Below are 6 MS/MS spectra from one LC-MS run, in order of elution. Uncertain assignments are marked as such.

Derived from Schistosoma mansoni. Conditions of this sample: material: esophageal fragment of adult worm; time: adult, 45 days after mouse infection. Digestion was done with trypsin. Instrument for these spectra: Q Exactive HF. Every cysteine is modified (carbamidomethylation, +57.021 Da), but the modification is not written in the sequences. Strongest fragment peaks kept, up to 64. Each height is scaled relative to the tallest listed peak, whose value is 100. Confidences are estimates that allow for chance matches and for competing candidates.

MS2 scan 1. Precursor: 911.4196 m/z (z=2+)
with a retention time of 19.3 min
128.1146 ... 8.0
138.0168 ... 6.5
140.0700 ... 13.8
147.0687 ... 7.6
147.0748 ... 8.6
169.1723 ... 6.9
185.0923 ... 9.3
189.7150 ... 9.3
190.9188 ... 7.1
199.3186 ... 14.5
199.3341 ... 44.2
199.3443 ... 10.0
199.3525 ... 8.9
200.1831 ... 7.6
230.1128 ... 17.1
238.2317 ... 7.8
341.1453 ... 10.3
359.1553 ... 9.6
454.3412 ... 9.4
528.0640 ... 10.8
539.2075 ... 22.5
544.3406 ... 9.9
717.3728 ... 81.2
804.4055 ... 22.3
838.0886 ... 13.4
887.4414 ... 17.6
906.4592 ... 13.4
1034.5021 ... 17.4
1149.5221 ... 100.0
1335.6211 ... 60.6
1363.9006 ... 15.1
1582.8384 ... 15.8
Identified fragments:
185.0923	internal-SP
230.1128	b2
341.1453	b3-H2O
359.1553	b3
717.3728	y6
804.4055	y7
887.4414	y8-H2O
1034.5021	y9
1149.5221	y10
1335.6211	y12
Best hit: QTEQSVDETSPKDETK
Chance of being right: 90%
Explained intensity: 56%; Bond coverage: 7 of 15; Taxon: Schistosoma mansoni; Order not fixed by the main ion series: Q1-T2, S5-V6, E8-T9, P11-K16

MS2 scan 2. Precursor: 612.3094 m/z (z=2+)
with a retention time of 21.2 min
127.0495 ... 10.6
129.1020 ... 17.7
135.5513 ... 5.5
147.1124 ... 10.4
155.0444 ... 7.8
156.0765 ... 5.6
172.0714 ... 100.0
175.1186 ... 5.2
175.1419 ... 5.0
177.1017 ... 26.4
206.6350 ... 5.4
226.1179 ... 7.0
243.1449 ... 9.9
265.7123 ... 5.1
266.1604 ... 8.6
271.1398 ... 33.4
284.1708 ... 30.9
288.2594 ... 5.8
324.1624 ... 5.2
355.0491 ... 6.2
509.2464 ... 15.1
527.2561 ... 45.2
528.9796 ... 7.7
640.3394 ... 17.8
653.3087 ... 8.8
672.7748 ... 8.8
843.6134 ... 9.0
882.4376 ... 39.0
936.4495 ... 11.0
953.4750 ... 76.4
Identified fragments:
129.1020	y1-H2O
147.1124	y1
155.0444	b2-NH3
172.0714	b2
243.1449	a3
266.1604	y2-H2O
271.1398	b3
284.1708	y2
324.1624	b4-H2O
509.2464	y5-H2O
527.2561	y5
640.3394	y6
882.4376	y8
936.4495	y9-NH3
953.4750	y9
Best hit: GNVANQIGADHK
Chance of being right: 99%
Explained intensity: 78%; Bond coverage: 7 of 11; Taxon: Schistosoma mansoni; Order not fixed by the main ion series: G1-N2, N5-Q6, G8-D10

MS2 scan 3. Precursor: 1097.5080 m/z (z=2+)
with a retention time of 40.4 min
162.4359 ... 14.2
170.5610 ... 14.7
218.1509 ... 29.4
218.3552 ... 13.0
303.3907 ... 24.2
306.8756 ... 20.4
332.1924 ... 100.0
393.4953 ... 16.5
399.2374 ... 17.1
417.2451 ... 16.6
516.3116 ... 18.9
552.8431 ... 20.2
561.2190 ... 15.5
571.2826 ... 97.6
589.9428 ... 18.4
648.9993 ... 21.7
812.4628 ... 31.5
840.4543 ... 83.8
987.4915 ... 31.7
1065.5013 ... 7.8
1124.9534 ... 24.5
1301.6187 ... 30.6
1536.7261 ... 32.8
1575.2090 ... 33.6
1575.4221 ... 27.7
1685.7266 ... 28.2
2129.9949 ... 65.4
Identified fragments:
218.1509	y2
332.1924	y3
399.2374	b3
516.3116	y5
571.2826	b5
812.4628	a8
840.4543	b8
987.4915	b9
1301.6187	b12
Best hit: RLEGDIGVM[+15.9949]QADM[+15.9949]DDAINAK
Chance of being right: 90%
Explained intensity: 51%; Bond coverage: 8 of 19; Order not fixed by the main ion series: R1-E3, G4-D5, I6-V8, Q10-D12, M13-D15, A16-I17, A19-K20

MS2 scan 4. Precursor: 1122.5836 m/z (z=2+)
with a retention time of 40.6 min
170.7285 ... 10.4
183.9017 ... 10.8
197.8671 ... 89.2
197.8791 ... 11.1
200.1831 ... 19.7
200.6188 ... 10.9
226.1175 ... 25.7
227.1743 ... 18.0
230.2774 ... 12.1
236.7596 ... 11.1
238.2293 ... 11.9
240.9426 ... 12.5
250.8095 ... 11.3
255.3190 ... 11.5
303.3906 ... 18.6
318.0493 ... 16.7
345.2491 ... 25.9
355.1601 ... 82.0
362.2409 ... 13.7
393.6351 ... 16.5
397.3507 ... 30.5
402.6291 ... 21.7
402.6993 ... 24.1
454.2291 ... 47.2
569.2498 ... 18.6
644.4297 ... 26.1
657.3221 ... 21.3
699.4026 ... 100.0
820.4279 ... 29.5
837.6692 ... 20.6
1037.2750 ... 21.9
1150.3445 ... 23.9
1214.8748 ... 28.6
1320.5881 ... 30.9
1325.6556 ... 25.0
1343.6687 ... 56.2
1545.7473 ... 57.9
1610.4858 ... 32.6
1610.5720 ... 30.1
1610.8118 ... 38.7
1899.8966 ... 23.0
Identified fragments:
227.1743	b2
345.2491	y3
355.1601	internal-EPQ
454.2291	internal-PQEV
699.4026	y6
1325.6556	y11-H2O
1343.6687	y11
1545.7473	b14
1899.8966	b17
Best hit: IISTGTSLQKEEEEPQEVVK
Chance of being right: 60%
Other possibilities: none of these (40%)

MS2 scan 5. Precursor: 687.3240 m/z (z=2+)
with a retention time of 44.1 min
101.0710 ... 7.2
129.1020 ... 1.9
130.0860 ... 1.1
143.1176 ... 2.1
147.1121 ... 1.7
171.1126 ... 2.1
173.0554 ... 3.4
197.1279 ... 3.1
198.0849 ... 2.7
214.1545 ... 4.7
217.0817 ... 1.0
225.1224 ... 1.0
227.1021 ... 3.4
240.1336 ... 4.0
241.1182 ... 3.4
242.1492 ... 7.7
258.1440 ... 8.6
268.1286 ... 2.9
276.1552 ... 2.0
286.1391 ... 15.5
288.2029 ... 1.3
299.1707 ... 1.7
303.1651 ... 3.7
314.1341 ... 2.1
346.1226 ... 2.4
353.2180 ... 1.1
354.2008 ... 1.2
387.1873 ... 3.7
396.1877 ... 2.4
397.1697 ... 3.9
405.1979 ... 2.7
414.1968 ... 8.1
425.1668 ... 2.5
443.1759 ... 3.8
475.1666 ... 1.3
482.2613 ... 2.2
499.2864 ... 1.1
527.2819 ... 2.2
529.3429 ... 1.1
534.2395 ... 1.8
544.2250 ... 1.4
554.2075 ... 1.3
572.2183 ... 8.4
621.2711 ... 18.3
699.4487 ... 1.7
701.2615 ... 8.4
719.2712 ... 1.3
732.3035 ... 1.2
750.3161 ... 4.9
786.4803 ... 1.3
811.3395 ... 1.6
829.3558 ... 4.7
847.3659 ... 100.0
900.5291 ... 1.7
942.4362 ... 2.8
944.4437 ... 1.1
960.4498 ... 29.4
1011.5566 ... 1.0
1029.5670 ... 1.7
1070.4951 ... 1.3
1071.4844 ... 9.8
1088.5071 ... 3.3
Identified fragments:
101.0710	immonium Q
129.1020	y1-H2O
130.0860	y1-NH3
143.1176	internal-GL-CO
147.1121	y1
171.1126	internal-GL
173.0554	b2
214.1545	internal-LQ-CO
217.0817	internal-ES
227.1021	internal-PE
242.1492	internal-LQ
258.1440	a3
268.1286	b3-H2O
276.1552	y2
286.1391	b3
299.1707	internal-GLQ
314.1341	internal-PES
346.1226	internal-ESE
387.1873	y3-H2O
396.1877	b4-H2O
397.1697	b4-NH3
405.1979	y3
414.1968	b4
443.1759	internal-PESE
475.1666	internal-ESEE
499.2864	a5
527.2819	b5
534.2395	y4
572.2183	internal-PESEE
621.2711	y5
701.2615	internal-PESEEE
732.3035	y6-H2O
750.3161	y6
829.3558	y7-H2O
847.3659	y7
942.4362	y8-H2O
960.4498	y8
1070.4951	y9-H2O
1071.4844	y9-NH3
1088.5071	y9
Best hit: DGLQLPESEEEK
Chance of being right: 99%
Explained intensity: 88%; Bond coverage: 10 of 11; Order not fixed by the main ion series: D1-G2
Likely also present: ANCENSGILQLR, charge 2, m/z 687.84; its peaks: y2 288.2029, y4 529.3429, y6 699.4487, y7 786.4803, y8 900.5291, y9 1029.5670

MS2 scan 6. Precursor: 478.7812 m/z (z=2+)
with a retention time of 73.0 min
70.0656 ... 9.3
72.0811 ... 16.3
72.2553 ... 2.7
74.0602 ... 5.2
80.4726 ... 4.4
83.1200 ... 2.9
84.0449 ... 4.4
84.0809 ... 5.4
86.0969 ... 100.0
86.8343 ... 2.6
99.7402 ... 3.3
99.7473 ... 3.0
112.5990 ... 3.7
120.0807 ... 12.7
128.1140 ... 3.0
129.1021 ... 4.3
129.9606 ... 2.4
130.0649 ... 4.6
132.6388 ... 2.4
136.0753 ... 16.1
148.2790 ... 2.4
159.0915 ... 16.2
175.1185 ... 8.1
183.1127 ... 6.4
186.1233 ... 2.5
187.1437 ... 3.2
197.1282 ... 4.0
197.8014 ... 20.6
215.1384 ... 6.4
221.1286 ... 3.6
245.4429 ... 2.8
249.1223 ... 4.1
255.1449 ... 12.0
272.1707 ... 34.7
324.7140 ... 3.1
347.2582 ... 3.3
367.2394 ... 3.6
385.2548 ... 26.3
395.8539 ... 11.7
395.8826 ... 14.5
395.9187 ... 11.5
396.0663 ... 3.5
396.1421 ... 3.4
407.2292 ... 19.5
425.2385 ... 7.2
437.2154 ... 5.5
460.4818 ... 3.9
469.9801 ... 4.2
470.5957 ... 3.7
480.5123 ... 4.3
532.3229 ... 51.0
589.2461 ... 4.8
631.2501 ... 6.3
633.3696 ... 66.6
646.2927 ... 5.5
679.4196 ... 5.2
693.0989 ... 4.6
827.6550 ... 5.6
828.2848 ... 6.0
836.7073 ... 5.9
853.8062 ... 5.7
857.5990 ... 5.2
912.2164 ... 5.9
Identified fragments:
70.0656	immonium P
72.0811	immonium V
74.0602	immonium T
84.0449	a1
86.0969	immonium L/I
120.0807	immonium F
175.1185	y1
183.1127	a2
187.1437	internal-IT-CO
197.1282	internal-IT-H2O
215.1384	internal-IT
221.1286	internal-TF-CO
249.1223	internal-TF
255.1449	y2-NH3
272.1707	y2
385.2548	y3
407.2292	b4-H2O
425.2385	b4
532.3229	y4
633.3696	y5
Best hit: [-17.0265]-QVITFIPR
Chance of being right: 99%
Explained intensity: 62%; Bond coverage: 5 of 7; Taxon: Schistosoma mansoni; Order not fixed by the main ion series: Q1-I3